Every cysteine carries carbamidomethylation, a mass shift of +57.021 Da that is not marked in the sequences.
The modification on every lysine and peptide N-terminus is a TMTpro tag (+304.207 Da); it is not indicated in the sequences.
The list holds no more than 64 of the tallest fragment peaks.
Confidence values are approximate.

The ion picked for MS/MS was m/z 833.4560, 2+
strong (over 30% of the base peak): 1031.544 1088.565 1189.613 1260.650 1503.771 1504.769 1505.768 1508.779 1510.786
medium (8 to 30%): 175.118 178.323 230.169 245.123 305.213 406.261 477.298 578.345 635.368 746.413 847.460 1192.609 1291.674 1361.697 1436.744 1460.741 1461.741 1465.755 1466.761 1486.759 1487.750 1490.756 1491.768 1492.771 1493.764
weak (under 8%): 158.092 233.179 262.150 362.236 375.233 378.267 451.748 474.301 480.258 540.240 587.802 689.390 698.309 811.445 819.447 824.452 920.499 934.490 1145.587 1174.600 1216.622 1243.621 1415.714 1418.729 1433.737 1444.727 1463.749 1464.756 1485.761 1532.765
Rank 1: TATGPSTGGGTVISR (0.99)
Modifications: only the fixed ones | Elemental formula: C63[13C]7H121N19[15N]2O25 | Theoretical neutral mass: 1664.9018 Da | Error: -2.6 ppm | Explained intensity: 37% | Order taken from the database: G9-T11
Peak labels:
175.118  y1 +R
262.150  y2 +S
375.233  y3 +I
474.301  y4 +V
689.390  y7 +GGT
746.413  y8 +G
847.460  y9 +T
934.490  y10 +S
1031.544  y11 +P
1088.565  y12 +G
1189.613  y13 +T
1260.650  y14 +A
406.261  b1 +T
477.298  b2 +A
578.345  b3 +T
635.368  b4 +G
819.447  b6 +PS
920.499  b7 +T
1192.609  b11
1291.674  b12 +V
158.092  y1-NH3
245.123  y2-NH3
1243.621  y14-NH3
1174.600  b11-H2O
378.267  a1
824.452  precursor-H2O++
305.213  cleaved tag

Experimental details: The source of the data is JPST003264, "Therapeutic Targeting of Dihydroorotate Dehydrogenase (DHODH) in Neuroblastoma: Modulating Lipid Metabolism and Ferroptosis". In terms of species, the sample is from Homo sapiens. Experimental condition: strain: SK-N-BE(2)C; material: cells; medium: DMEM with 10% fetal bovine serum; mixed conditions: Regorafenib vs DMSO vehicle, DHODH shRNA knockdown vs LacZ control; fraction: fraction 7. Digestion was done with trypsin. MS instrument: Orbitrap Fusion Lumos | fragmentation: HCD.